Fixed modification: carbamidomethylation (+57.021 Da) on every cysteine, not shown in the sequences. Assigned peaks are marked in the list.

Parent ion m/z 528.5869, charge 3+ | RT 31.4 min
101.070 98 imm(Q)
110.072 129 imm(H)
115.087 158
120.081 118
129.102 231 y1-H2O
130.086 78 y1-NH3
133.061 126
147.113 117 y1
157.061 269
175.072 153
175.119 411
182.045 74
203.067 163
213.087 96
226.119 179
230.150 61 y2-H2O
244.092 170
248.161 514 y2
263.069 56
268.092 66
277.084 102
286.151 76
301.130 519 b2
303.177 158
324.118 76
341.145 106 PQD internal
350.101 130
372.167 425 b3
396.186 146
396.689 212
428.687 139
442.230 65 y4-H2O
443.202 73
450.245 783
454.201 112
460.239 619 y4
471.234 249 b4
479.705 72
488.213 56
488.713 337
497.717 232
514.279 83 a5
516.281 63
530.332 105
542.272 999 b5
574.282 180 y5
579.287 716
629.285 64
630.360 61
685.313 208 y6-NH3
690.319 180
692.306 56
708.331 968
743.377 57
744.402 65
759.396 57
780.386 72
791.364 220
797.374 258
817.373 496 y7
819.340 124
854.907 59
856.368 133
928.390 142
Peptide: YHAVAPQDQNPDTK
Est. probability: 99%
Modified residues: none; Theoretical neutral mass: 1582.7376 Da; Mass error: +0.8 ppm; Share of listed intensity explained: 39%; Protein: GH27720p (ssp5, Q9VGD8); Taxon: Drosophila melanogaster; Measured neutral mass: 1582.739 Da
Likely also present: SDM(ox)EEFQR [z=2] - y1 175.119, b2 203.067, y2 303.177, b3 350.101, y3 450.245, y4 579.287, y5 708.331

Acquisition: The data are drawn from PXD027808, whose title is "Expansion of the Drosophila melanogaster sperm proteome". organism=Drosophila melanogaster. Experimental condition: strain: w1118; material: sperm from seminal vesicles; time: 7 days old; medium: cornmeal medium. Digest: trypsin. Note that the instrument was Q Exactive.